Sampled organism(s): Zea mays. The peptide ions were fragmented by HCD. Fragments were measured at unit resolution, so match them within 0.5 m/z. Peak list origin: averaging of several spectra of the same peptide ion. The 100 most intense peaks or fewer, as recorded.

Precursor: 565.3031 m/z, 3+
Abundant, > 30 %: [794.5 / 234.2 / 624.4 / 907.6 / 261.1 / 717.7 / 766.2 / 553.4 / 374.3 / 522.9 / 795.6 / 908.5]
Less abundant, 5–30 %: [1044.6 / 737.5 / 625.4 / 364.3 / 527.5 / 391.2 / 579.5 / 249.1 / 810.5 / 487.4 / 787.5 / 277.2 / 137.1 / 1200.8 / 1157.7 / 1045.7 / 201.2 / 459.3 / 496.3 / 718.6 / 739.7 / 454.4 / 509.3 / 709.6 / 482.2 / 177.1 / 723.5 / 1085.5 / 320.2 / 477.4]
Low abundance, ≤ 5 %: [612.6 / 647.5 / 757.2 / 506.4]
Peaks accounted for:
| m/z | ion |
|---|---|
| 234.2 | y2 |
| 261.1 | b2 |
| 277.2 | y5^2 |
| 454.4 | y9^2 |
| 496.3 | y4 |
| 509.3 | a4 |
| 522.9 | y10^2 |
| 553.4 | y5 |
| 579.5 | y11^2 |
| 624.4 | y6 |
| 625.4 | y6+i |
| 717.7 | y13^2 |
| 737.5 | y7 |
| 757.2 | y14-H2O^2 |
| 766.2 | y14^2 |
| 787.5 | b6 |
| 794.5 | y8 |
| 795.6 | y8+i |
| 907.6 | y9 |
| 908.5 | y9+i |
| 1044.6 | y10 |
| 1045.7 | y10+i |
| 1157.7 | y11 |
Likeliest peptide: YPYLLHLGIAGFDSK (secure)
Mods: none | Explained intensity: 75%